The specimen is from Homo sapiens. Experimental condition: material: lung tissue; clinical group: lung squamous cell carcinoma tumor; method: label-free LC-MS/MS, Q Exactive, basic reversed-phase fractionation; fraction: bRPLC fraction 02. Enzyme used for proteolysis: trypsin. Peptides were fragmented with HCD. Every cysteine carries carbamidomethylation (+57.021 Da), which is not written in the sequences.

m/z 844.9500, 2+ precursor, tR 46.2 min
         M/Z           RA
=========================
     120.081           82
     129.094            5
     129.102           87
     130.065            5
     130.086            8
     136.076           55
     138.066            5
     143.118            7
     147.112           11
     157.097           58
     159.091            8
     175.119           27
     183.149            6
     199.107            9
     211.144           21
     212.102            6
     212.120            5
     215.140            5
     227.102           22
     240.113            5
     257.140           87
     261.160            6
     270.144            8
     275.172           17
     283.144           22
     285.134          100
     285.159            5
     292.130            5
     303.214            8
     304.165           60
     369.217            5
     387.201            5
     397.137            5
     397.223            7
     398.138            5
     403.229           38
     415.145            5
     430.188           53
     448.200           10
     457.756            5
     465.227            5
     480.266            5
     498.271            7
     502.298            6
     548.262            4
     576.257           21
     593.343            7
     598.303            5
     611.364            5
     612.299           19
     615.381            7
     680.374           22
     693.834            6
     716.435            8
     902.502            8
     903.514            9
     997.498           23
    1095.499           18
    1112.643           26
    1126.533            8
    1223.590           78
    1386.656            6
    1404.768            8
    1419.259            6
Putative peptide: HFYQPIWTLVGAGAK as its M+1 isotope, 0.90
Modifications: none
Backbone bonds with an ion: 10 of 14
Species: Homo sapiens
Precursor neutral mass: 1687.885 Da (M+1 peak)
Marked peaks: 120.081 = F immonium | 129.102 = y1-H2O | 130.086 = y1-NH3 | 136.076 = Y immonium | 147.112 = y1 | 157.097 = VG internal | 159.091 = W immonium | 183.149 = PI-CO internal | 211.144 = PI internal | 215.140 = TL internal | 257.140 = a2 | 275.172 = y3 | 285.134 = b2 | 292.130 = YQ internal | 397.223 = PIW internal | 403.229 = y5 | 430.188 = b3-H2O | 448.200 = b3 | 498.271 = PIWT internal | 502.298 = y6 | 548.262 = a4 | 576.257 = b4 | 615.381 = y7 | 716.435 = y8 | 902.502 = y9 | 1112.643 = y11